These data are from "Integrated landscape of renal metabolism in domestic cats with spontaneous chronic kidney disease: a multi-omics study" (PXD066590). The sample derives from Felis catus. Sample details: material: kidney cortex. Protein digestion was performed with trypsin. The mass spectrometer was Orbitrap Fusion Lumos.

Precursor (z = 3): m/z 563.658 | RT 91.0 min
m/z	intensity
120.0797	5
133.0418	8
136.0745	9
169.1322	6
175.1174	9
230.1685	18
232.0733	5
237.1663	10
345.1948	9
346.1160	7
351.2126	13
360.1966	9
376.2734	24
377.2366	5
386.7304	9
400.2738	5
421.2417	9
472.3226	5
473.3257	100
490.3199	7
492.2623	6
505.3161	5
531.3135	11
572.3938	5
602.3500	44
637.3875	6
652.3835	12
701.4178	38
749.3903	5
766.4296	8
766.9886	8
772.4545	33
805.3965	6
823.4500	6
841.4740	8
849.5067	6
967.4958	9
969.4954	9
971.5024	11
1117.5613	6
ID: (tmt)-MVAAVAC(cam)ANVPK(tmt)
ID confidence: 99%
Mods: a TMT 6/10/11-plex tag on the N-terminus, carbamidomethylation on C7 and a TMT 6/10/11-plex tag on K12
Elemental formula: C68[13C]8H131N17[15N]2O19S2
Calculated monoisotopic mass: 1687.9519 Da
Share of listed intensity explained: 60%
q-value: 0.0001
Observed mass: 1687.952 Da
Ion assignments: 376.2734: y(1), 473.3257: y(2), 237.1663: y(2)²⁺, 572.3938: y(3), 531.3135: b(3), 602.3500: b(4), 701.4178: b(5), 772.4545: b(6), 1117.5613: b(9), 232.0733: internal AC(cam), 346.1160: internal C(cam)AN, 133.0418: Imm-C(cam), 230.1685: tag ion